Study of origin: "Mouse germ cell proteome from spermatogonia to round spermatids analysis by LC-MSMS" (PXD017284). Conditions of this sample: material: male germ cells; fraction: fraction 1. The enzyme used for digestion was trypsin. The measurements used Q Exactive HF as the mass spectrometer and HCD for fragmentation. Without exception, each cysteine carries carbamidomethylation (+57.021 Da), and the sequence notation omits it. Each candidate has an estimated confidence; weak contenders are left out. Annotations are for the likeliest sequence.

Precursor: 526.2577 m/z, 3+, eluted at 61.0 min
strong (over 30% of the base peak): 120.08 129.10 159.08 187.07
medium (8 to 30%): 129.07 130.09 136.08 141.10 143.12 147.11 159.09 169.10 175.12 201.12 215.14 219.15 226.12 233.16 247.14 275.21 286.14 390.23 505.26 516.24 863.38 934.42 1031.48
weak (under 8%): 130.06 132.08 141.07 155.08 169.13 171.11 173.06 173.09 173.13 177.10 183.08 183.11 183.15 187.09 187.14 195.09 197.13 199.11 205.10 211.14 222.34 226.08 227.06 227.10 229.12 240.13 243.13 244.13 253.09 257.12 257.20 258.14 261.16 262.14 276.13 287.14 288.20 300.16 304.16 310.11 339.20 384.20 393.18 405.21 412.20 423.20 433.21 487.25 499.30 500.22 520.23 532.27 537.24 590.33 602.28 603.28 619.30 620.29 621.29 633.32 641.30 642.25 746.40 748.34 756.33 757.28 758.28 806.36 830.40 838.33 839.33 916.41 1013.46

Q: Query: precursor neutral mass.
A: Applying (m/z − 1.00728) × 3 yields 1575.751 Da.

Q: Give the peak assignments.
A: 120.08 = immonium F | 159.08 = a2 | 129.10 = y1-H2O | 187.07 = b2 | 233.16 = int FI-CO | 147.11 = y1 | 275.21 = y2 | 219.15 = int VF-CO | 247.14 = int VF | 505.26 = y4 | 286.14 = b3 | 1031.48 = y9 | 141.10 = int PA-CO | 130.09 = y1-NH3 | 169.10 = int PA | 516.24 = y9++ | 863.38 = y7 | 226.12 = int PAG | 934.42 = y8 | 159.09 = immonium W | 390.23 = y3 | 143.12 = int AV-CO | 129.07 = int AG | 620.29 = y5 | 433.21 = b4 | 171.11 = int AV | 642.25 = int PAGWDN[+0.9840] | 244.13 = y4-H2O++ | 602.28 = y5-H2O | 183.15 = int IP-CO | 1013.46 = y9-H2O | 258.14 = a3 | 806.36 = y6 | 412.20 = int PAGW | 487.25 = y4-H2O | 339.20 = int IPAG | 211.14 = int IP | 261.16 = int FI | 257.20 = y2-H2O | 423.20 = y7-H2O++ | 916.41 = y8-H2O

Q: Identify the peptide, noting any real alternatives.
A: DAVFIPAGWDN[+0.9840]DKK - very strong, 99%

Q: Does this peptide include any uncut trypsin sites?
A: Total missed: 1 (after K13).

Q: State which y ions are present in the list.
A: y1, y2, y3, y4, y5, y6, y7, y8 and y9.